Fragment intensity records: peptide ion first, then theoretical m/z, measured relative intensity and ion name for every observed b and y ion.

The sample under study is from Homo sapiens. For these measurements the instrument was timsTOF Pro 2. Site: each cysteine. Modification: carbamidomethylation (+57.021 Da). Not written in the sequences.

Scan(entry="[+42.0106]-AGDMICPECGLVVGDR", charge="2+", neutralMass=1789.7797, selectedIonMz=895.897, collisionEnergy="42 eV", mz=[347.1674, 417.1439, 446.2358, 545.3042, 658.3882, 690.2585, 715.4097, 875.4404, 1004.4830, 1101.5358, 1261.5664, 1345.5585, 1374.6504, 1501.6484, 1620.7179], intensity=[654, 232, 688, 1000, 308, 76, 118, 388, 350, 643, 327, 289, 243, 304, 202], assignment=["y3", "b4", "y4", "y5", "y6", "b6", "y7", "y8", "y9", "y10", "y11", "b12", "y12", "b14", "y14"])

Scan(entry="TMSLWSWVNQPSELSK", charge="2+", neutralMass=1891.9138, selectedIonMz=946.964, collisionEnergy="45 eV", mz=[234.1448, 320.1275, 347.2289, 433.2115, 476.2715, 619.2908, 660.3563, 706.3229, 788.4149, 892.4022, 902.4578, 991.4706, 1001.5262, 1187.6055, 1274.6376], intensity=[151, 381, 357, 440, 433, 627, 1000, 151, 381, 194, 302, 210, 540, 464, 492], assignment=["y2", "b3", "y3", "b4", "y4", "b5", "y6", "b6", "y7", "b7", "y8", "b8", "y9", "y10", "y11"])

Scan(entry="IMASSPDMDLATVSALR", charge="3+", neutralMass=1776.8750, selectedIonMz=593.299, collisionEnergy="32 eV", mz=[403.2010, 446.2722, 490.2330, 545.3406, 644.8319, 646.3882, 702.3127, 717.4254, 830.5094, 832.9028, 945.5364, 948.3801, 1076.5769], intensity=[477, 1000, 467, 569, 559, 749, 590, 364, 385, 297, 256, 328, 487], assignment=["b4", "y4", "b5", "y5", "y12^2+", "y6", "b7", "y7", "y8", "y16^2+", "y9", "b9", "y10"])

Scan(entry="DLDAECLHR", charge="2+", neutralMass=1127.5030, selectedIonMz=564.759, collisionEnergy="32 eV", mz=[312.1779, 344.1452, 415.1823, 425.2619, 544.2249, 585.2926, 704.2556, 714.3351, 785.3723, 817.3397, 900.3992, 1013.4833], intensity=[327, 260, 136, 362, 390, 873, 460, 463, 911, 314, 1000, 422], assignment=["y2", "b3", "b4", "y3", "b5", "y4", "b6", "y5", "y6", "b7", "y7", "y8"])

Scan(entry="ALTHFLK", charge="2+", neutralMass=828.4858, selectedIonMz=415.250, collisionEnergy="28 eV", mz=[407.2653, 423.2350, 544.3242, 570.3035, 645.3719, 683.3875, 758.4559], intensity=[1000, 528, 663, 503, 883, 589, 656], assignment=["y3", "b4", "y4", "b5", "y5", "b6", "y6"])

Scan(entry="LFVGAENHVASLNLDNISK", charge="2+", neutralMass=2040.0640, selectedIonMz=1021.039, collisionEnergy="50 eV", mz=[347.2289, 488.2867, 576.2988, 617.3293, 731.3723, 803.4258, 868.4312, 967.4996, 1003.5419, 1038.5367, 1074.5790, 1173.6473, 1238.6528, 1352.6957, 1424.7493], intensity=[486, 1000, 438, 473, 185, 466, 603, 425, 685, 390, 781, 568, 493, 370, 377], assignment=["y3", "b5", "y5", "b6", "b7", "y7", "b8", "b9", "y9", "b10", "y10", "y11", "b12", "b13", "y13"])

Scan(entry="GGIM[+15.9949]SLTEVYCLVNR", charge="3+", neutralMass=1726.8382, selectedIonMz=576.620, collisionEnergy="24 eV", mz=[412.7078, 526.7633, 577.2872, 661.3450, 676.3334, 677.3452, 750.8629, 807.4049, 824.4083, 904.4445, 1052.5193], intensity=[678, 1000, 967, 858, 910, 758, 701, 479, 536, 512, 564], assignment=["y6^2+", "y8^2+", "y9^2+", "y5", "b7", "y11^2+", "y12^2+", "y13^2+", "y6", "b9", "y8"])

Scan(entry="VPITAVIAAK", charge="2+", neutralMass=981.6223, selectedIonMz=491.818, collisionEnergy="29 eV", mz=[289.1870, 402.2711, 482.2973, 572.3766, 673.4243, 765.4869, 786.5084, 883.5612], intensity=[828, 483, 443, 707, 994, 1000, 305, 299], assignment=["y3", "y4", "b5", "y6", "y7", "b8", "y8", "y9"])